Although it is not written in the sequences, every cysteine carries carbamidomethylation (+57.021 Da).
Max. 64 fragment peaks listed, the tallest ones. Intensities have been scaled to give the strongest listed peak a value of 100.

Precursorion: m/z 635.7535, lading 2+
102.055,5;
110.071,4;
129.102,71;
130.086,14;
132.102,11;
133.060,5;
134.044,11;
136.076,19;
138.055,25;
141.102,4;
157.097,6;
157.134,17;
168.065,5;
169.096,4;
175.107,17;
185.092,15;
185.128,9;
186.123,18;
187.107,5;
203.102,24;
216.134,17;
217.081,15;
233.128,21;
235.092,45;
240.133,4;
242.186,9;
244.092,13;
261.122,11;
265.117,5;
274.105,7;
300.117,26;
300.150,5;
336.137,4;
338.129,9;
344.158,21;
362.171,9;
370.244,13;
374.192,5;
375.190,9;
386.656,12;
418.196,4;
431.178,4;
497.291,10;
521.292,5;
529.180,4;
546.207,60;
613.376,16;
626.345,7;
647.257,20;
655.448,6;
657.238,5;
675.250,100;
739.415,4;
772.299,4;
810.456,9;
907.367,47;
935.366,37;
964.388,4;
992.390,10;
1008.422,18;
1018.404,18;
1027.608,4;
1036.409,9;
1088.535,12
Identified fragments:
134.044,y(1) +D
235.092,y(2) +T
336.137,y(3) +T
431.178,b(3) +CRN
546.207,b(4) +D
675.250,b(5) +E
338.129,b(5)^2
772.299,b(6) +P
386.656,b(6)^2
935.366,b(7) +Y
1036.409,b(8) +T
217.081,y(2)-18
529.180,b(4)-17
657.238,b(5)-18
1018.404,b(8)-18
647.257,a(5)
907.367,a(7)
1008.422,a(8)
344.158,internal PYT-18
362.171,internal PYT
102.055,imm(E)
136.076,imm(Y)
Best hit: CRNDEPYTTD, probability 99%
Mods: only the fixed ones
Formula: C50H75N15O22S
Theoretical neutral mass: 1269.4932 Da
Precursor mass error: -0.6 ppm
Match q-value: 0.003
Protein match: Uncharacterized protein YpbS (ypbS, P54160)
Residues: 40-49
Observed mass: 1269.492 Da
Peptide ends: one end was not made by the enzyme

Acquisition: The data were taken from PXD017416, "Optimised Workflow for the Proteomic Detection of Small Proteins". The biological source of the sample is Bacillus subtilis subsp. subtilis str. 168. Sample conditions: strain: 168 trp+; material: cells (intracellular proteins); extract: Lys-C digest; method: Q Exactive, HCD. Peptides were fragmented with HCD.